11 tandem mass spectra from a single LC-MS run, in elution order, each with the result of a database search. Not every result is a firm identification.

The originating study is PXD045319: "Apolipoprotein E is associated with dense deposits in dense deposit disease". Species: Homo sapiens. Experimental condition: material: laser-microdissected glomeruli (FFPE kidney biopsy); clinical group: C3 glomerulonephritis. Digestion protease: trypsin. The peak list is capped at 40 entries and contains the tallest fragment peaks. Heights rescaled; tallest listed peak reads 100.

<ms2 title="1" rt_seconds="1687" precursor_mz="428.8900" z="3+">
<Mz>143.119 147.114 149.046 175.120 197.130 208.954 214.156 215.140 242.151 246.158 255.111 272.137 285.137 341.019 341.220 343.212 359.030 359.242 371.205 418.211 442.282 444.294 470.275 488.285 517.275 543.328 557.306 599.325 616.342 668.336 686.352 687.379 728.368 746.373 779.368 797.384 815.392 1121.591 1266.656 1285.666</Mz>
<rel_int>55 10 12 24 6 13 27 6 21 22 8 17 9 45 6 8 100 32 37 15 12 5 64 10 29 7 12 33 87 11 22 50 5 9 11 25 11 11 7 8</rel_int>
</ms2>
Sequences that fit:
1. DRVVEES[Dehydrated]ELAR, highly likely, 90%
PTMs: dehydration on S7; Bond coverage: 9 of 10; Observed mass: 1283.648 Da; Residues whose order the peaks leave open: D1-R2
Peak assignments: 470.275 -> b4, 371.205 -> b3, 359.242 -> y3, 797.384 -> b7, 175.120 -> y1, 686.352 -> y6, 246.158 -> y2, 272.137 -> b2, 557.306 -> y5, 442.282 -> a4, 668.336 -> y6-18, 815.392 -> y7, 779.368 -> b7-18, 488.285 -> y4, 343.212 -> a3, 255.111 -> b2-17, 728.368 -> b6

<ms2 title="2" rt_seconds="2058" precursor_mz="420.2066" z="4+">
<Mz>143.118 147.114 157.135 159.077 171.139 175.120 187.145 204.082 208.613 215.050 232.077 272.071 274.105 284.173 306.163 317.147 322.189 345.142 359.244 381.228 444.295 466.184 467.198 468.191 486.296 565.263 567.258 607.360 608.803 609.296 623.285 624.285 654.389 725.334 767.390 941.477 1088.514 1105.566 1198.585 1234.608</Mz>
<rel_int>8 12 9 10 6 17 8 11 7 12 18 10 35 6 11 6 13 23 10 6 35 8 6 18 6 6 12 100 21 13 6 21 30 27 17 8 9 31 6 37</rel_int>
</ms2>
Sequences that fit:
1. TGDAVEFQC[Carbamidomethyl]K[Methyl]FPHK, highly likely, 85%
2. something unlisted, less likely, 15%
PTMs: carbamidomethylation on C9 and methylation on K10; Bond coverage: 8 of 13; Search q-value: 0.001; Observed mass: 1676.797 Da; Residues whose order the peaks leave open: T1-G2, F7-F11
Peak assignments: 1234.608 -> y9, 274.105 -> b3, 1105.566 -> y8, 345.142 -> b4, 608.803 -> y9-18^2+, 609.296 -> y9-17^2+, 567.258 -> b10-17^2+, 147.114 -> y1, 159.077 -> b2, 941.477 -> y7-17, 381.228 -> y3, 317.147 -> a4, 284.173 -> y2

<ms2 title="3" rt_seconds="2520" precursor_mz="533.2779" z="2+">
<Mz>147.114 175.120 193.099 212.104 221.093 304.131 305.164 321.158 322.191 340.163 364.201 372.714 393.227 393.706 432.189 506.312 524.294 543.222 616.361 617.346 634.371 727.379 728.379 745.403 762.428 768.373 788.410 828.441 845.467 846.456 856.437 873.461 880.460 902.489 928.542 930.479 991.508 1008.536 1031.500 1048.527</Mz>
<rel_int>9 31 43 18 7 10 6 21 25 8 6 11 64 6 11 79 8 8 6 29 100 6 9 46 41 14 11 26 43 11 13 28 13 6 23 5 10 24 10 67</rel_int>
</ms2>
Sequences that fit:
1. GYT[Dehydrated]QQLAFR, highly likely, 90%
PTMs: dehydration on T3; Bond coverage: 8 of 8; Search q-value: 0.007; Observed mass: 1064.541 Da; Residues whose order the peaks leave open: none
Peak assignments: 634.371 -> y5, 506.312 -> y4, 393.227 -> y3, 745.403 -> y6-17, 193.099 -> a2, 845.467 -> y7, 762.428 -> y6, 175.120 -> y1, 617.346 -> y5-17, 828.441 -> y7-17, 322.191 -> y2, 1008.536 -> y8, 212.104 -> int. T[Dehydrated]Q, 432.189 -> b4, 991.508 -> y8-17, 304.131 -> b3, 340.163 -> int. T[Dehydrated]QQ, 543.222 -> b5-17, 221.093 -> b2, 305.164 -> y2-17

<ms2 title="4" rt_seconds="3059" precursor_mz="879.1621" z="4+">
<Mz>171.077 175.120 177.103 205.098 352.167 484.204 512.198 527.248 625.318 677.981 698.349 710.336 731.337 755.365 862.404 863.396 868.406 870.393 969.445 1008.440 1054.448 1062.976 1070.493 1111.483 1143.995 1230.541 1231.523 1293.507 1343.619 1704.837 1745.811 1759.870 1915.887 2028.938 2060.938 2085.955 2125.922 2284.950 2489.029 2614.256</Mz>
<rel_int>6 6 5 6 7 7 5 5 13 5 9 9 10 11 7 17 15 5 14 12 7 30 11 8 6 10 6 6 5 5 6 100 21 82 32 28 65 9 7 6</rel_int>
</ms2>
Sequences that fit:
1. GFP[Oxidation]GDAGLP[Oxidation]GPP[Oxidation]GFLGP[Oxidation]P[Oxidation]GPAGTP[Oxidation]GQIDC[Carbamidomethyl]DTDVKR, less likely, 25%
2. GFP[Oxidation]GDAGLP[Oxidation]GP[Oxidation]P[Oxidation]GFLGPP[Oxidation]GPAGTP[Oxidation]GQIDC[Carbamidomethyl]DTDVKR, less likely, 5%
3. something unlisted, more likely than not, 70%
The fragments leave the site open.
Observed mass: 3512.619 Da
Peak assignments for the first candidate: 2028.938 -> y19, 2085.955 -> y20, 1915.887 -> y18, 1008.440 -> y8, 731.337 -> b8, 710.336 -> y12^2+, 1745.811 -> y16, 175.120 -> y1, 205.098 -> b2, 177.103 -> a2, 527.248 -> int. P[Oxidation]GQID

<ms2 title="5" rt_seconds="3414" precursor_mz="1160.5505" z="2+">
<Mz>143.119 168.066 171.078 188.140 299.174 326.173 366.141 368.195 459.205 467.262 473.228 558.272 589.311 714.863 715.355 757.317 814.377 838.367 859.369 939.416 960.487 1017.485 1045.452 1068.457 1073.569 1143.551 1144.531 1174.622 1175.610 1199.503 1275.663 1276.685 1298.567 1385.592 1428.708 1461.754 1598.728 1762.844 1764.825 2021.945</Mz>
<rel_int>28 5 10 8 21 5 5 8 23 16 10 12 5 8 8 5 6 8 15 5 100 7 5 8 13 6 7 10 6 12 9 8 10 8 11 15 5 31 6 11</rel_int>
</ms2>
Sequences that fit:
1. [Carbamidomethyl]-IQC[Carbamidomethyl]VDGEWTTLPTC[Carbamidomethyl]VEQVK, about even, 40%
2. something unlisted, about even, 60%
Observed mass: 2319.086 Da
Peak assignments: 960.487 -> y8, 1762.844 -> y15, 143.119 -> a1, 459.205 -> b3, 299.174 -> b2, 1461.754 -> y12, 859.369 -> b7, 1073.569 -> y9, 558.272 -> b4, 2021.945 -> y17, 1174.622 -> y10, 1275.663 -> y11, 1045.452 -> b8

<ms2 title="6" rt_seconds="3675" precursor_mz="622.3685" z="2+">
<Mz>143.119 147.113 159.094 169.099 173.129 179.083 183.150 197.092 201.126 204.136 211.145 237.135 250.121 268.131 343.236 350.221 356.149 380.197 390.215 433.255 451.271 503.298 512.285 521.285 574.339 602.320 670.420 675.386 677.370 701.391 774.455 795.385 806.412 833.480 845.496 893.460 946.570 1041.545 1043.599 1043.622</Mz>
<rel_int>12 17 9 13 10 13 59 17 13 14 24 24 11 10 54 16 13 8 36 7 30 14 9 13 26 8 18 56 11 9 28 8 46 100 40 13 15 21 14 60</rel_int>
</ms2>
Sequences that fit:
1. LSPIYN[Deamidated]LVPVK, highly likely, 95%
PTMs: deamidation on N6; Bond coverage: 6 of 10; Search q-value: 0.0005; Observed mass: 1242.722 Da; Residues whose order the peaks leave open: L1-S2, N6-V8, P9-V10
Peak assignments: 833.480 -> y7, 1043.622 -> y9, 343.236 -> y3, 670.420 -> y6, 147.113 -> y1, 946.570 -> y8, 201.126 -> b2, 173.129 -> a2, 701.391 -> int. PIYN[Deamidated]LV, 602.320 -> int. PIYN[Deamidated]L

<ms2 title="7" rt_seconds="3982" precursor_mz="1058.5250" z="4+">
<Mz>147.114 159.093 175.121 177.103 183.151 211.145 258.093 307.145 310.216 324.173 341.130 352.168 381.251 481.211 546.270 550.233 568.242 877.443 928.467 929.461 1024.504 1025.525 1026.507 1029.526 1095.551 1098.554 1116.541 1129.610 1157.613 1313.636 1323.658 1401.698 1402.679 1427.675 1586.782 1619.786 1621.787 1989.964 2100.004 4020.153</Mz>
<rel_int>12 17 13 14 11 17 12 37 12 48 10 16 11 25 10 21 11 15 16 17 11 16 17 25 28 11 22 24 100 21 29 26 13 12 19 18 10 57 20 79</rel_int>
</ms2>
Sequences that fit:
1. SVLRPSQFGGQPC[Carbamidomethyl]TAPLVAFQPC[Carbamidomethyl]IPSK[Acetyl]LC[Carbamidomethyl]KIEEADC[Carbamidomethyl]K, less likely, 20%
2. SVLRPSQFGGQPC[Carbamidomethyl]TAPLVAFQPC[Carbamidomethyl]IPSKLC[Carbamidomethyl]K[Acetyl]IEEADC[Carbamidomethyl]K, less likely, 10%
3. something unlisted, more likely than not, 70%
The fragments leave the site open.
Observed mass: 4230.071 Da
Peak assignments for the first candidate: 1157.613 -> b11, 1989.964 -> y16, 307.145 -> y2, 1129.610 -> a11, 2100.004 -> y17-18, 1586.782 -> b15, 1619.786 -> y13, 310.216 -> int. PLV, 147.114 -> y1, 568.242 -> y9-17^2+, 381.251 -> int. APLV, 1621.787 -> y28-17^2+

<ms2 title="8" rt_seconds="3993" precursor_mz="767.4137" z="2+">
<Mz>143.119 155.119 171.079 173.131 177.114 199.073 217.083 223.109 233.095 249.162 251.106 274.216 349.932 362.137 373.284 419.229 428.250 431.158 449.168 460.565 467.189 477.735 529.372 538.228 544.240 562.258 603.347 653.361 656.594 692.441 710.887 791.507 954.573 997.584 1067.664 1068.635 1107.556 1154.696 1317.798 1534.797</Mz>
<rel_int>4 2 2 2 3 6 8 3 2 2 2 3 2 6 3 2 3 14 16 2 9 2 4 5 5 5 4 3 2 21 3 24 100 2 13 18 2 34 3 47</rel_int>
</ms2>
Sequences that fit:
1. ESYSIYVYKVLK[Acetyl], about even, 60%
2. ESYSIYVYK[Acetyl]VLK, less likely, 30%
The fragments leave the site open.
Observed mass: 1532.813 Da
Peak assignments for the first candidate: 954.573 -> y7, 1154.696 -> y9, 791.507 -> y6, 692.441 -> y5, 449.168 -> b4-18, 1067.664 -> y8, 217.083 -> b2, 199.073 -> b2-18, 362.137 -> b3-18, 562.258 -> b5-18, 529.372 -> y4, 143.119 -> immonium K(ac), 223.109 -> int. SY-28, 233.095 -> int. SY-18, 251.106 -> int. SY

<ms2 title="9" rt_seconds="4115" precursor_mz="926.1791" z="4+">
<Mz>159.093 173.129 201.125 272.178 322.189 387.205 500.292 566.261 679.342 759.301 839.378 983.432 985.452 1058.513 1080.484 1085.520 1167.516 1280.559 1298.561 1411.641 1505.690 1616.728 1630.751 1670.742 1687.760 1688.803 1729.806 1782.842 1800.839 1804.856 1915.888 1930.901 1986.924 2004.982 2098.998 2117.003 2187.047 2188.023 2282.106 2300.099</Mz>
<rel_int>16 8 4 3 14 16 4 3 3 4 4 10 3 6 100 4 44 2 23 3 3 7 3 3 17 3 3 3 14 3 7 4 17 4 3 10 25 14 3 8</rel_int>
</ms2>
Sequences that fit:
1. SLWIGYSFLMH[Carbamidomethyl]TAAGDEGGGQSLVSPGSC[Carbamidomethyl]LEDFR, less likely, 30%
2. something unlisted, more likely than not, 70%
Observed mass: 3700.687 Da
Peak assignments: 1080.484 -> y9, 1167.516 -> y10, 159.093 -> immonium W, 387.205 -> b3, 322.189 -> y2, 983.432 -> y8, 173.129 -> a2, 201.125 -> b2, 839.378 -> y6, 500.292 -> b4, 679.342 -> y5, 566.261 -> y4

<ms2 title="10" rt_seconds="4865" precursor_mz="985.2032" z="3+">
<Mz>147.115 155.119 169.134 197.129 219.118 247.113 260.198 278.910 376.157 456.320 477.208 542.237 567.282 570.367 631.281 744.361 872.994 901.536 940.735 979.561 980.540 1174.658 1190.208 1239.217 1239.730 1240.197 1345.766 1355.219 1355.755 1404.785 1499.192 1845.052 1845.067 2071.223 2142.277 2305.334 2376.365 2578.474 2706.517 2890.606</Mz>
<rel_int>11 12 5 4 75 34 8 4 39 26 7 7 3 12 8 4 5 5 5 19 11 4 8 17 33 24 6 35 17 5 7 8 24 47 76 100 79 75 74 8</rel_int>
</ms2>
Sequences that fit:
1. M[Oxidation]VETTAYALLTSLNLK[Methyl]DINYVNPVIK, more likely than not, 80%
2. something unlisted, less likely, 20%
Observed mass: 2952.588 Da
Peak assignments: 2305.334 -> y20, 2376.365 -> y21, 2142.277 -> y19, 2578.474 -> y23, 219.118 -> a2, 2071.223 -> y18, 376.157 -> b3, 247.113 -> b2, 456.320 -> y4, 1239.217 -> y22^2+, 570.367 -> y5, 147.115 -> y1, 1845.052 -> y16, 631.281 -> b6-18, 260.198 -> y2, 477.208 -> b4, 1345.766 -> y24-17^2+, 169.134 -> int. PV-28, 1174.658 -> y10, 197.129 -> int. PV

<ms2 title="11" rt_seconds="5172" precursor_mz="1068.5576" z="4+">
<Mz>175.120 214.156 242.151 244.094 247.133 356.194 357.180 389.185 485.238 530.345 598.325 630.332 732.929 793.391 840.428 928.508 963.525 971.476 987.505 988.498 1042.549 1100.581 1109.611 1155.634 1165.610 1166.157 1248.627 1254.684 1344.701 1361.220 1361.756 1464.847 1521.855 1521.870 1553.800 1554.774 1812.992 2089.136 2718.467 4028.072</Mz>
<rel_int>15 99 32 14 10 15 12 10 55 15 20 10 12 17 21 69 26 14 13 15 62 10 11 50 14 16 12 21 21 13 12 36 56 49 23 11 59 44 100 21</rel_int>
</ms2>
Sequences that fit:
1. [Carbamidomethyl]-ALNEINQFYQKFPQYLQYLYQGPIVLNPWDQVKR, more likely than not, 70%
2. something unlisted, less likely, 30%
Observed mass: 4270.201 Da
Peak assignments: 2718.467 -> y22, 214.156 -> a2, 928.508 -> y7, 1042.549 -> y8, 1812.992 -> y15, 1521.855 -> y13, 485.238 -> b4, 1155.634 -> y9, 2089.136 -> y17, 1464.847 -> y12, 242.151 -> b2, 963.525 -> y16^2+, 1553.800 -> b12, 1254.684 -> y10, 840.428 -> b7, 598.325 -> b5, 793.391 -> int. PQYLQY, 530.345 -> y4, 356.194 -> b3, 175.120 -> y1, 244.094 -> int. NE, 971.476 -> b15^2+, 987.505 -> b8, 357.180 -> int. LNE, 732.929 -> y12^2+, 1100.581 -> y18-17^2+, 630.332 -> int. PQYLQ, 389.185 -> int. PQY